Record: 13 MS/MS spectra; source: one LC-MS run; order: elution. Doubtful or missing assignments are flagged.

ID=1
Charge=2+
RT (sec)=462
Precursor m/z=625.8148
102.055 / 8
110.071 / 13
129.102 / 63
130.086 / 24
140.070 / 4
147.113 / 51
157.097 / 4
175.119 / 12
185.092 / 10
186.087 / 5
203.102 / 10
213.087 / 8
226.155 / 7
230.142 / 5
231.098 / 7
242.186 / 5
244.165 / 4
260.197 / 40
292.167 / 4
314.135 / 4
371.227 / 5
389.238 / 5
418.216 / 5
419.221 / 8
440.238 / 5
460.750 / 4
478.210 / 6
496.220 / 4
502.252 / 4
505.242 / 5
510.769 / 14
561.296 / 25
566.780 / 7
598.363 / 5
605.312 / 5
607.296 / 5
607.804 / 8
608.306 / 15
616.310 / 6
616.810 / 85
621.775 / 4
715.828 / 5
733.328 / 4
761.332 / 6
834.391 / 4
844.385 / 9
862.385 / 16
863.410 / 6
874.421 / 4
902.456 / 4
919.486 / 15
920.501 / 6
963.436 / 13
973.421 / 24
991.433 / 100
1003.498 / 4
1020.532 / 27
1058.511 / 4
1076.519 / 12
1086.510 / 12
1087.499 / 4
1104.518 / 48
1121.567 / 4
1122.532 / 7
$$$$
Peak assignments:
m/z 147.113: y1 +K
m/z 260.197: y2 +L
m/z 389.238: y3 +E
m/z 605.312: y5 +SE
m/z 919.486: y8 +GTR
m/z 1020.532: y9 +T
m/z 510.769: y9^2
m/z 1121.567: y10 +T
m/z 561.296: y10^2
m/z 231.098: b2 +ET
m/z 862.385: b8
m/z 991.433: b9 +E
m/z 496.220: b9^2
m/z 1104.518: b10 +L
m/z 129.102: y1-18
m/z 130.086: y1-17
m/z 242.186: y2-18
m/z 371.227: y3-18
m/z 902.456: y8-17
m/z 1003.498: y9-17
m/z 502.252: y9-17^2
m/z 213.087: b2-18
m/z 314.135: b3-18
m/z 844.385: b8-18
m/z 973.421: b9-18
m/z 1086.510: b10-18
m/z 1087.499: b10-17
m/z 102.055: a1
m/z 203.102: a2
m/z 834.391: a8
m/z 963.436: a9
m/z 1076.519: a10
m/z 616.810: parent-18^2
Peptide: ETTGTRSEELK
Probability correct: 99%
Cleavages seen: 7 of 10
Residues the ladder does not order: G4-R6, S7-E8

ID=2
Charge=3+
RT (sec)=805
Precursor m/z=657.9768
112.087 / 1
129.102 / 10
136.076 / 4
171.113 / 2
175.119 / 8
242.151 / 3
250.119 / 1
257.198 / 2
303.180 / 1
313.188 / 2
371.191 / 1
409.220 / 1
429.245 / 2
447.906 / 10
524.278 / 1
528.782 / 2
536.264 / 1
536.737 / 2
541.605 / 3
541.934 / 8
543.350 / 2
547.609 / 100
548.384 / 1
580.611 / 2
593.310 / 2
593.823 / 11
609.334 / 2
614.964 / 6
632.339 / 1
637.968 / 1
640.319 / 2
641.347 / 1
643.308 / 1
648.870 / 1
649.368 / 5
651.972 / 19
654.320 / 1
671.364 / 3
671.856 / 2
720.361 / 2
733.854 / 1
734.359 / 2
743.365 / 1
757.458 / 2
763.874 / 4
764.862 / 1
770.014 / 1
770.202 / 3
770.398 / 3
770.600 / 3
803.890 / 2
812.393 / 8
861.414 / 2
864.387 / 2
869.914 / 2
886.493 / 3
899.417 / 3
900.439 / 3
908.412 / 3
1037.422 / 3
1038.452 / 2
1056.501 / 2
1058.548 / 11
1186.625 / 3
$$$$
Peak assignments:
m/z 175.119: y1 +R
m/z 409.220: y3 +YA
m/z 609.334: y5 +TV
m/z 528.782: y8^2 +RYQ
m/z 593.310: y9^2 +E
m/z 671.364: y10^2 +R
m/z 547.609: y13^3 +PSD
m/z 614.964: y15^3 +SD
m/z 536.737: b9^2
m/z 899.417: b15^2
m/z 720.361: y6-17
m/z 763.874: y12-17^2
m/z 812.393: y13-17^2
m/z 869.914: y14-17^2
m/z 651.972: parent-18^3
m/z 112.087: imm. R-17
m/z 136.076: imm. Y
Peptide: ESDPSDRERYQTVYAR
Probability correct: 90%
Cleavages seen: 9 of 15
Residues the ladder does not order: S2-D3, P4-D6, Y10-Q11, T12-V13, Y14-A15

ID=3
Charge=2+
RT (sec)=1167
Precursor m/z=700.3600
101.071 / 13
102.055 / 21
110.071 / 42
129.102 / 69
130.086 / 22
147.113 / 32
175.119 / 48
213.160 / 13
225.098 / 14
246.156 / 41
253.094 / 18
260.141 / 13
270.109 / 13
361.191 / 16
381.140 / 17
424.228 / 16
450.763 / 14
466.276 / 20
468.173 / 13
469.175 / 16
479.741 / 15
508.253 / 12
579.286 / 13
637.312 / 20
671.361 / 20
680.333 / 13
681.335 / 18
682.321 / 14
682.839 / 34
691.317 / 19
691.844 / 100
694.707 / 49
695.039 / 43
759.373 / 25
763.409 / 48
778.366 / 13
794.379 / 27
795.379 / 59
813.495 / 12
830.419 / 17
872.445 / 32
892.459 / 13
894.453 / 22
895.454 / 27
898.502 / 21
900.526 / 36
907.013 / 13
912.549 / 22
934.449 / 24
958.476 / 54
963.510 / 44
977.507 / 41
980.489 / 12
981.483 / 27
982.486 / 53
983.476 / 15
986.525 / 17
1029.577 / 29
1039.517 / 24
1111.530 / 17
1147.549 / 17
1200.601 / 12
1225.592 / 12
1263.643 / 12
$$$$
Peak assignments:
m/z 175.119: y1 +R
m/z 466.276: y3 +KY
m/z 763.409: y6 +PAE
m/z 892.459: y7 +E
m/z 1039.517: y8 +F
m/z 361.191: b3 +GFR
m/z 637.312: b5 +FE
m/z 934.449: b8 +PAE
m/z 1225.592: b10 +KY
m/z 691.844: parent-17^2
m/z 102.055: imm. E
Peptide: GFRFEPAEKYR
Probability correct: 99%
Cleavages seen: 5 of 10
Residues the ladder does not order: G1-R3, P6-E8, K9-Y10
Probable second peptide in the scan: EGTESVNTAFDAR, charge 2, m/z 698.82; its peaks: y2 246.156, y4 508.253, y5 579.286, y6 680.333, y7 794.379

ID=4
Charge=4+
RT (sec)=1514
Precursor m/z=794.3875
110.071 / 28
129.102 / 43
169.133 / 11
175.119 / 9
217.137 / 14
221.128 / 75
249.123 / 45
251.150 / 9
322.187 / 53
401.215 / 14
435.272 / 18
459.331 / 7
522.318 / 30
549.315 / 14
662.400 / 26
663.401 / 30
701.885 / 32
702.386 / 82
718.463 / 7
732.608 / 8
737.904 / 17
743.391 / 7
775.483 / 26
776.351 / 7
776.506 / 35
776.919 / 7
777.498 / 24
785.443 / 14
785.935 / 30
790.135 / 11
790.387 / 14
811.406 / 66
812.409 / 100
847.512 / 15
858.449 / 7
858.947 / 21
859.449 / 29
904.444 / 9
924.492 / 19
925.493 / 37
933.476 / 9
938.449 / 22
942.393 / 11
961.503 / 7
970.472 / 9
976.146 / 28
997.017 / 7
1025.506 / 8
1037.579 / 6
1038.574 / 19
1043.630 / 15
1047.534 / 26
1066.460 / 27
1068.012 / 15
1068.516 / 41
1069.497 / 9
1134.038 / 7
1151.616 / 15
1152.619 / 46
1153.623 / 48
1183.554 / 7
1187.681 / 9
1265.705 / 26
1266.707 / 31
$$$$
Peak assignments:
m/z 459.331: y4
m/z 718.463: y6 +MK
m/z 847.512: y7 +E
m/z 1043.630: y9 +PV
m/z 522.318: y9^2
m/z 776.919: y13^2
m/z 961.503: y17^2
m/z 997.017: y18^2 +A
m/z 938.449: y25^3
m/z 976.146: y26^3 +I
m/z 249.123: b2 +TF
m/z 1066.460: b19^2
m/z 129.102: y1-18
m/z 924.492: y16-17^2
m/z 221.128: a2
m/z 790.135: parent-17^4
m/z 110.071: imm. H
m/z 790.387: parent-17^4 13C
Peptide: TFICSEKEEDAGPTNHWADPVEMKAKLK
Probability correct: 90%
Cleavages seen: 9 of 27
Residues the ladder does not order: T1-F2, C4-D10, G12-N15, H16-D19, P20-V21, M23-K24, A25-K28
Probable second peptide in the scan: IAHLNLLPQGQPER, charge 2, m/z 793.45; its peaks: y1 175.119, b3 322.187, y3 401.215, b4 435.272, b5 549.315, b6 662.400, b7 775.483, y7 811.406, y9 1037.579, y10 1151.616

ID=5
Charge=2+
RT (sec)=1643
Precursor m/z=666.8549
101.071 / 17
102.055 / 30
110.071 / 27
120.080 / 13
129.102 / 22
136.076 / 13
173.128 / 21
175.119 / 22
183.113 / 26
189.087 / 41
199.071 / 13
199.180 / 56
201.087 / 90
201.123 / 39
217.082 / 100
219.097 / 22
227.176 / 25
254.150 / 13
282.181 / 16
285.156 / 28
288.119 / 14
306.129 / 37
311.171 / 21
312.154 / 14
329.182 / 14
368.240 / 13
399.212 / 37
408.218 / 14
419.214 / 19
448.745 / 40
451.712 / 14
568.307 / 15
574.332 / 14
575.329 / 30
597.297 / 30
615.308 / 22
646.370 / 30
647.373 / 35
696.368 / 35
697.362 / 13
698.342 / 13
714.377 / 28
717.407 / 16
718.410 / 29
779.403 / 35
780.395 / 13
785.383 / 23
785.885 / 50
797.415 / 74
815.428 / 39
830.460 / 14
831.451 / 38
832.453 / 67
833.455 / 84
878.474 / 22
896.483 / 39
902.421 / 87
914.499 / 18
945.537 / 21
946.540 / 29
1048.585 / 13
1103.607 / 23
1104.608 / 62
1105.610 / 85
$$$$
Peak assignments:
m/z 219.097: y2 +EA
m/z 306.129: y3 +S
m/z 419.214: y4 +L
m/z 718.410: y7 +VTV
m/z 201.123: b2 +VT
m/z 329.182: b3 +Q
m/z 615.308: b7
m/z 714.377: b8 +V
m/z 815.428: b9 +T
m/z 914.499: b10 +V
m/z 201.087: y2-18
m/z 288.119: y3-18
m/z 183.113: b2-18
m/z 311.171: b3-18
m/z 312.154: b3-17
m/z 597.297: b7-18
m/z 696.368: b8-18
m/z 697.362: b8-17
m/z 797.415: b9-18
m/z 896.483: b10-18
m/z 173.128: a2
m/z 101.071: imm. Q
m/z 102.055: imm. E
Peptide: VTQAGGTVTVLSEA
Probability correct: 99%
Cleavages seen: 8 of 13
Residues the ladder does not order: V1-T2, A4-T7, E13-A14

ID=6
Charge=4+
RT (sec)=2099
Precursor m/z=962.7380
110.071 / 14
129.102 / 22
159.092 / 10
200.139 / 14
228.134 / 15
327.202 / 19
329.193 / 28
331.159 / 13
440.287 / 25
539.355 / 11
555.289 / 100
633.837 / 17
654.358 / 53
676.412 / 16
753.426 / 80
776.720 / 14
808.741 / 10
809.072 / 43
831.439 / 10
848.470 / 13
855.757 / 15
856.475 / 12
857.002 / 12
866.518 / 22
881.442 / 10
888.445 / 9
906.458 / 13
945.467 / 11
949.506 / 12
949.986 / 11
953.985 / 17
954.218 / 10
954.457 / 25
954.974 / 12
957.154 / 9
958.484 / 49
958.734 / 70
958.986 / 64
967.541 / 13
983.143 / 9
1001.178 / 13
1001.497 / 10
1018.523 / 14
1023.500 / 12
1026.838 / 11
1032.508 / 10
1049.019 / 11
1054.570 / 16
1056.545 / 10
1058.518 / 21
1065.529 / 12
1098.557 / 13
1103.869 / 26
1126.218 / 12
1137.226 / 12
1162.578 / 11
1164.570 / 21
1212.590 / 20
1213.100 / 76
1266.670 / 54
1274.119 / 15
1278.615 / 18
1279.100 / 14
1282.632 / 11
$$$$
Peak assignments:
m/z 329.193: y3 +PGR
m/z 555.289: y5 +PE
m/z 654.358: y6 +V
m/z 753.426: y7 +V
m/z 866.518: y8 +I
m/z 1266.670: y12
m/z 633.837: y12^2
m/z 949.506: y18^2
m/z 906.458: y24^3
m/z 1103.869: y30^3
m/z 228.134: b2 +QV
m/z 327.202: b3 +V
m/z 440.287: b4 +L
m/z 539.355: b5 +V
m/z 676.412: b6 +H
m/z 848.470: b8 +GD
m/z 1032.508: b28^3
m/z 1065.529: b29^3 +V
m/z 1098.557: b30^3 +V
m/z 831.439: b8-17
m/z 1282.632: b23-18^2
m/z 200.139: a2
m/z 958.484: parent-17^4
m/z 110.071: imm. H
m/z 159.092: imm. W
m/z 958.734: parent-17^4 13C
m/z 958.986: parent-17^4 13C2
Peptide: QVVLVHGDPDAVEWMHHTLSAKMPDSTIVVPEPGR
Probability correct: 90%
Cleavages seen: 14 of 34
Residues the ladder does not order: Q1-V2, G7-D8, P9-A11, V12-H17, T18-M23, P24-T27, P31-E32, P33-R35

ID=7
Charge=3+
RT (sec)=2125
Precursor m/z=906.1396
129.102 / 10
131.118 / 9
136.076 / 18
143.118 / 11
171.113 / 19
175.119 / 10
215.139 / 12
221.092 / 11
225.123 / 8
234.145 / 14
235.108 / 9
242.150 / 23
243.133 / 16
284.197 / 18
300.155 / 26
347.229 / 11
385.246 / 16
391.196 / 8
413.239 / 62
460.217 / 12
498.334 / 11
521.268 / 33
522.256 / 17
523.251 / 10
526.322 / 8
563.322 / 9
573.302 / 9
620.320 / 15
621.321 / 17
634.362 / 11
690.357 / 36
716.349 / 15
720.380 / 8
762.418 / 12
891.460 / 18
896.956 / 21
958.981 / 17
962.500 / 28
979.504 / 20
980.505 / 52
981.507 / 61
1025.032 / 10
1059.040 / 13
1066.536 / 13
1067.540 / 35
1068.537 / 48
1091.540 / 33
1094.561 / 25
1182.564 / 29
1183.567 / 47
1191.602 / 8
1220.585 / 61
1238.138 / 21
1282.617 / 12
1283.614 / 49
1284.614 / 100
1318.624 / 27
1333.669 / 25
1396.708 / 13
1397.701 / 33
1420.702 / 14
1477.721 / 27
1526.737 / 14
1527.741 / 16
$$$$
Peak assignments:
m/z 175.119: y1 +R
m/z 1318.624: y11
m/z 958.981: y17^2
m/z 1059.040: y19^2 +TV
m/z 1094.561: y20^2 +A
m/z 1238.138: y23^2 +STV
m/z 242.150: b2 +IQ
m/z 225.123: b2-17
Peptide: IQSTVATVSLAVDLPEEFKGTHMSR
Probability correct: 90%
Cleavages seen: 6 of 24
Residues the ladder does not order: I1-Q2, S3-V5, T7-V8, S9-L14, P15-S24

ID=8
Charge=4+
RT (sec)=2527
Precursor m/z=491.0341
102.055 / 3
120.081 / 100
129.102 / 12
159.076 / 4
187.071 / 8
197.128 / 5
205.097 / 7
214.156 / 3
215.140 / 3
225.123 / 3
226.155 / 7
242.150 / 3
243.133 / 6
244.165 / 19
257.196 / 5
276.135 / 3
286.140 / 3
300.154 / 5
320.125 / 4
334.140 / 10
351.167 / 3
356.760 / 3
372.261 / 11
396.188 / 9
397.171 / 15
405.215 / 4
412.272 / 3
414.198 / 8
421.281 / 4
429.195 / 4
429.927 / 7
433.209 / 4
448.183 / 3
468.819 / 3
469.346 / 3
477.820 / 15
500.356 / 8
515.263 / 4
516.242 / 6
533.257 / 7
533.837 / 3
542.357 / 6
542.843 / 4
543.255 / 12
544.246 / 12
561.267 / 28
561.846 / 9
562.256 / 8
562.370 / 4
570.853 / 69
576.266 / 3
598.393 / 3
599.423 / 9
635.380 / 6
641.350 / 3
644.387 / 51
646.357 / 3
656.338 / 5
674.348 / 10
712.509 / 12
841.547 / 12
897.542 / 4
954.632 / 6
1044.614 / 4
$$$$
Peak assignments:
m/z 244.165: y2 +PK
m/z 372.261: y3 +K
m/z 500.356: y4 +K
m/z 599.423: y5 +V
m/z 712.509: y6 +L
m/z 356.760: y6^2
m/z 841.547: y7 +E
m/z 421.281: y7^2
m/z 954.632: y8 +L
m/z 477.820: y8^2
m/z 570.853: y10^2 +GE
m/z 644.387: y11^2 +F
m/z 429.927: y11^3
m/z 242.150: b2 +QL
m/z 414.198: b4 +GD
m/z 561.267: b5 +F
m/z 674.348: b6 +L
m/z 129.102: y1-18
m/z 226.155: y2-18
m/z 412.272: y7-18^2
m/z 468.819: y8-18^2
m/z 561.846: y10-18^2
m/z 635.380: y11-18^2
m/z 225.123: b2-17
m/z 396.188: b4-18
m/z 397.171: b4-17
m/z 543.255: b5-18
m/z 544.246: b5-17
m/z 656.338: b6-18
m/z 214.156: a2
m/z 646.357: a6
m/z 159.076: int(GE-28)
m/z 187.071: int(GE)
m/z 205.097: int(FG)
m/z 215.140: int(EL-28)
m/z 243.133: int(EL)
m/z 257.196: int(KK)
m/z 286.140: int(LGD)
m/z 300.154: int(GEL)
m/z 320.125: int(GDF)
m/z 334.140: int(FGE)
m/z 429.195: int(GELE)
m/z 433.209: int(LGDF)
m/z 469.346: int(LVKK)
m/z 102.055: imm. E
m/z 120.081: imm. F
Peptide: QLGDFLFGELELVKKPK
Probability correct: 99%
Cleavages seen: 12 of 16
Residues the ladder does not order: Q1-L2, G3-D4, G8-E9, P16-K17

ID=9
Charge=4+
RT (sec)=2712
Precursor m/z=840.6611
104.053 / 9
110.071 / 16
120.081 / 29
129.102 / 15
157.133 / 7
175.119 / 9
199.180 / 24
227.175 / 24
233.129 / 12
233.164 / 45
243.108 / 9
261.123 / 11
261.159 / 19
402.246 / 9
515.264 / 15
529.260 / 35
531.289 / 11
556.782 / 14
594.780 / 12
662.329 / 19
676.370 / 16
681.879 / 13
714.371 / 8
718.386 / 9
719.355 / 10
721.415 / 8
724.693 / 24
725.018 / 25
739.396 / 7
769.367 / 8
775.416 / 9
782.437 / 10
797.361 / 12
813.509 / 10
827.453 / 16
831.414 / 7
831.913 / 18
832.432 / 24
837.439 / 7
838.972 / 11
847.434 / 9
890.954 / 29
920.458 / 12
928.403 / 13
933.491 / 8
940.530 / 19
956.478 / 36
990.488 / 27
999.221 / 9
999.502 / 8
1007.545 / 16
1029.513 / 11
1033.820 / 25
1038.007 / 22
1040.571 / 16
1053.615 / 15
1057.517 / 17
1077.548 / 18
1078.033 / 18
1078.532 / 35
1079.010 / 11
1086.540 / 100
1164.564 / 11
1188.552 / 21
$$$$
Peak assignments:
m/z 721.415: y5
m/z 681.879: y11^2
m/z 739.396: y12^2 +D
m/z 847.434: y14^2 +CL
m/z 890.954: y15^2 +S
m/z 956.478: y16^2 +M
m/z 1038.007: y17^2 +Y
m/z 1086.540: y18^2 +P
m/z 724.693: y18^3
m/z 1033.820: y26^3
m/z 261.159: b2 +FI
m/z 920.458: b8
m/z 1057.517: b9 +H
m/z 529.260: b9^2
m/z 1188.552: b10 +M
m/z 594.780: b10^2
m/z 1078.033: y18-17^2
m/z 233.164: a2
m/z 233.129: int(PY-28)
m/z 261.123: int(PY)
m/z 104.053: imm. M
m/z 110.071: imm. H
m/z 120.081: imm. F
m/z 1078.532: y18-17^2 13C
Peptide: FIMDKGIDHMPYMSCLDQATLLDYLRRN
Probability correct: 90%
Cleavages seen: 11 of 27
Residues the ladder does not order: F1-I2, M3-D8, C15-L16, Q18-D23, Y24-N28
Probable second peptide in the scan: ILLTEQEILLSTSSGTGLMEGAVR, charge 3, m/z 840.12; its peaks: y1 175.119, b2 227.175, y4 402.246, y5 531.289, y6 662.329, y7 775.416, b7 827.453, y8 832.432, b8 940.530, b9 1053.615, y12 1164.564

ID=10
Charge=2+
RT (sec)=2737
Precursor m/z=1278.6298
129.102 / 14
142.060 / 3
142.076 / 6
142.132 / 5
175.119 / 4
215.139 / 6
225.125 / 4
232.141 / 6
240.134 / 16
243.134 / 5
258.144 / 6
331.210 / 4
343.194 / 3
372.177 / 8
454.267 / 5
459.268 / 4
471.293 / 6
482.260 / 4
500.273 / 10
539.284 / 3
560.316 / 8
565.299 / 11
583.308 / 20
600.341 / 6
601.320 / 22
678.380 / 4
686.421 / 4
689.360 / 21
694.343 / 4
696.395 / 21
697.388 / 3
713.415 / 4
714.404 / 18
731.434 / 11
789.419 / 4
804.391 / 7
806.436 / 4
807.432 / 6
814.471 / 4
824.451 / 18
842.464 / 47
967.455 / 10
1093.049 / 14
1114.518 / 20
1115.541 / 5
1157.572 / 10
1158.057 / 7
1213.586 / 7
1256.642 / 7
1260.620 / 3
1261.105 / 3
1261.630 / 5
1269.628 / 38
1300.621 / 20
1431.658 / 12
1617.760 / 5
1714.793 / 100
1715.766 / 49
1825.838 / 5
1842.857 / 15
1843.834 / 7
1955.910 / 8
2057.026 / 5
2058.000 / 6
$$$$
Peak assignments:
m/z 175.119: y1 +R
m/z 232.141: y2 +G
m/z 331.210: y3 +V
m/z 459.268: y5 +GA
m/z 560.316: y6 +T
m/z 689.360: y7 +E
m/z 804.391: y8 +D
m/z 967.455: y9 +Y
m/z 1114.518: y10 +F
m/z 1213.586: y11 +V
m/z 1300.621: y12 +S
m/z 1431.658: y13 +M
m/z 1714.793: y15 +PW
m/z 1842.857: y16 +Q
m/z 1093.049: y19^2 +KTL
m/z 1157.572: y20^2 +E
m/z 243.134: b2 +EI
m/z 372.177: b3 +E
m/z 500.273: b4 +K
m/z 601.320: b5 +T
m/z 714.404: b6 +L
m/z 842.464: b7 +Q
m/z 1256.642: b10 +PWM
m/z 1825.838: y16-17
m/z 225.125: b2-18
m/z 482.260: b4-18
m/z 583.308: b5-18
m/z 696.395: b6-18
m/z 824.451: b7-18
m/z 215.139: a2
m/z 814.471: a7
m/z 1269.628: parent-18^2
m/z 240.134: int(EK-18)
m/z 258.144: int(EK)
m/z 471.293: int(KTLQ)
Peptide: EIEKTLQPWMSVFYDETGAVGR
Probability correct: 99%
Cleavages seen: 18 of 21
Residues the ladder does not order: E1-I2, P8-W9, G18-A19

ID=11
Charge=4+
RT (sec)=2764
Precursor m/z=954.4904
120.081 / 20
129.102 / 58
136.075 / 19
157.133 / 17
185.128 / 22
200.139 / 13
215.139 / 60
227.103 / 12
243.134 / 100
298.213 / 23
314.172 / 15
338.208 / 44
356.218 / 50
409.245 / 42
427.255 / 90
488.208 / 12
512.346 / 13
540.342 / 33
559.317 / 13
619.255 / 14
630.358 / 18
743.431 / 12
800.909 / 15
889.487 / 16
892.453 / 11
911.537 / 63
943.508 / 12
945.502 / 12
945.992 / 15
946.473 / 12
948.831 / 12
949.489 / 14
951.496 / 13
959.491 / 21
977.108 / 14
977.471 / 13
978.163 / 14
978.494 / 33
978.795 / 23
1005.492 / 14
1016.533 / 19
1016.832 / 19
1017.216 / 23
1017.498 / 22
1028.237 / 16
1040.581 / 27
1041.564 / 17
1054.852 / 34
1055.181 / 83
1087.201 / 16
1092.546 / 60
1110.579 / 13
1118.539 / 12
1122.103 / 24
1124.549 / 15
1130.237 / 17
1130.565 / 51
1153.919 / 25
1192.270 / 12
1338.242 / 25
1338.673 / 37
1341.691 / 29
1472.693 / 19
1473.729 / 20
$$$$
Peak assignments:
m/z 559.317: y6
m/z 630.358: y7 +A
m/z 743.431: y8 +L
m/z 911.537: y10 +PA
m/z 1040.581: y11 +E
m/z 1472.693: y14 +MWD
m/z 800.909: y15^2 +K
m/z 959.491: y18^2 +VFA
m/z 892.453: y25^3
m/z 978.163: y28^3 +GTV
m/z 1054.852: y30^3 +DD
m/z 1092.546: y31^3 +I
m/z 1130.237: y32^3 +I
m/z 1153.919: y33^3 +A
m/z 243.134: b2 +EL
m/z 356.218: b3 +I
m/z 427.255: b4 +A
m/z 540.342: b5 +I
m/z 1041.564: b10
m/z 1341.691: b13 +VSN
m/z 949.489: b18^2
m/z 129.102: y1-18
m/z 200.139: y2-18
m/z 338.208: b3-18
m/z 409.245: b4-18
m/z 215.139: a2
m/z 512.346: a5
m/z 157.133: int(IA-28)
m/z 185.128: int(IA)
m/z 227.103: int(EP)
m/z 298.213: int(LIA)
m/z 120.081: imm. F
m/z 978.494: y28^3 13C
m/z 1055.181: y30^3 13C
m/z 1130.565: y32^3 13C
Peptide: ELIAIIDDGTVSNNQAKDVFAKMWDEPALAAAQAAK
Probability correct: 90%
Cleavages seen: 17 of 35
Residues the ladder does not order: E1-L2, G9-T10, S12-N13, N14-D18, V19-A21, M23-D25, P27-A28, A31-K36

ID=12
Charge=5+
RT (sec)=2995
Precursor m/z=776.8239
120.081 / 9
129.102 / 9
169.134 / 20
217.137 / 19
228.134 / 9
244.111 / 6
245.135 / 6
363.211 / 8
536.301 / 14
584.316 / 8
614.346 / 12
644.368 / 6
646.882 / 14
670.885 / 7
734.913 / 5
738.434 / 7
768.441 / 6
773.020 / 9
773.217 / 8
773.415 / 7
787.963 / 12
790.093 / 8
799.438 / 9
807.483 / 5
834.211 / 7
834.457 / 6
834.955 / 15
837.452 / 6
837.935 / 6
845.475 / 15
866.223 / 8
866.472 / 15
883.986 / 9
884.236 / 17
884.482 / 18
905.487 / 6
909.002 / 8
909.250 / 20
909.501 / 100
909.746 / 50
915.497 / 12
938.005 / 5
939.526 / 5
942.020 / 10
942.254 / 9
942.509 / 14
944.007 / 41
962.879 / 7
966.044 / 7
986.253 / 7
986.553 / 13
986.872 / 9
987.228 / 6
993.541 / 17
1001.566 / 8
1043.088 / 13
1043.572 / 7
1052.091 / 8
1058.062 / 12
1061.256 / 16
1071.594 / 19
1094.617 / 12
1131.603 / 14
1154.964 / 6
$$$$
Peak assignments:
m/z 1001.566: y9
m/z 837.452: y15^2
m/z 915.497: y17^2 +GV
m/z 944.007: y18^2 +G
m/z 993.541: y19^2 +V
m/z 1058.062: y20^2 +E
m/z 1131.603: y21^2 +F
m/z 1061.256: y30^3
m/z 228.134: b3 +GAV
m/z 129.102: y1-18
m/z 773.217: parent-18^5
m/z 773.415: parent-17^5
m/z 120.081: imm. F
Peptide: GAVEGWVAVVRPGNILFEVGGVTESQAREALRLASNK
Probability correct: 90%
Cleavages seen: 9 of 36
Residues the ladder does not order: G1-V3, E4-V7, A8-L16, G21-V22, T23-R28, E29-K37

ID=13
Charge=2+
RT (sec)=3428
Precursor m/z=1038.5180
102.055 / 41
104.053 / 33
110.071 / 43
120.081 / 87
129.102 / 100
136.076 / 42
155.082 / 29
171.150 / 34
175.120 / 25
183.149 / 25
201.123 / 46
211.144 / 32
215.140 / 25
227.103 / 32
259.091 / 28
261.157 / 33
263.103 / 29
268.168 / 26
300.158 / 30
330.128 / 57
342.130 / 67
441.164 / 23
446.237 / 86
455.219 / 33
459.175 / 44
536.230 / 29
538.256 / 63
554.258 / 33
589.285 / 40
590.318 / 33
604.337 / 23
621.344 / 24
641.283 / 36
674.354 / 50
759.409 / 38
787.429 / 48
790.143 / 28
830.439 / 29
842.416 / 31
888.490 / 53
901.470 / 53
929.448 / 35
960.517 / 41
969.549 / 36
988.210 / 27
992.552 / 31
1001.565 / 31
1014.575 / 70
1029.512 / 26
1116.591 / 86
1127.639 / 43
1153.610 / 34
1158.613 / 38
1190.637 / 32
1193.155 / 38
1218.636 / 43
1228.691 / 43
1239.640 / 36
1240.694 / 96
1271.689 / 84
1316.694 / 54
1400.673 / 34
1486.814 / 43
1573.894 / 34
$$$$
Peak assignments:
m/z 263.103: y2 +M(+15.99)P
m/z 300.158: b3 +EGI
m/z 759.409: b8
m/z 830.439: b9 +A
m/z 901.470: b10 +A
m/z 1014.575: b11 +I
m/z 1127.639: b12 +L
m/z 1240.694: b13-18
m/z 102.055: a1
m/z 1029.512: parent-18^2
m/z 342.130: int(PED)
m/z 104.053: imm. M
m/z 120.081: imm. F
Peptide: EGIAAFAVAAILMPEDLTM(+15.99)P
Probability correct: 75%
Runners-up: EGIAAFAVAAILM(+15.99)PEDLTMP, probability 15%
The doubt is over which residue is modified.
Probable second peptide in the scan: EAEELSAAQEVAAKISGLTVDLTLEVGQGGK, charge 3, m/z 1038.55; its peaks: y3 261.157, b3 330.128, y5 446.237, b4 459.175, y8 787.429, y10 1001.565, y11 1116.591, y15 1486.814

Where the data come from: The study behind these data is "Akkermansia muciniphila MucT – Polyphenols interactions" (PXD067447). Organism: Akkermansia muciniphila ATCC BAA-835. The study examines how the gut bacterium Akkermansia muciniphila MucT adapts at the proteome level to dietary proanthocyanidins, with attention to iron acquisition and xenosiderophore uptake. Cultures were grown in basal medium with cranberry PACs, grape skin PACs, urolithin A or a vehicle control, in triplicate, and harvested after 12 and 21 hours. Conditions of this sample: strain: MucT (ATCC BAA-835); material: cells; medium: basal medium; treatment: vehicle control; time: 12 h. The digestion used trypsin. The fragmentation method was HCD, and the measurements were made on Orbitrap Exploris 480.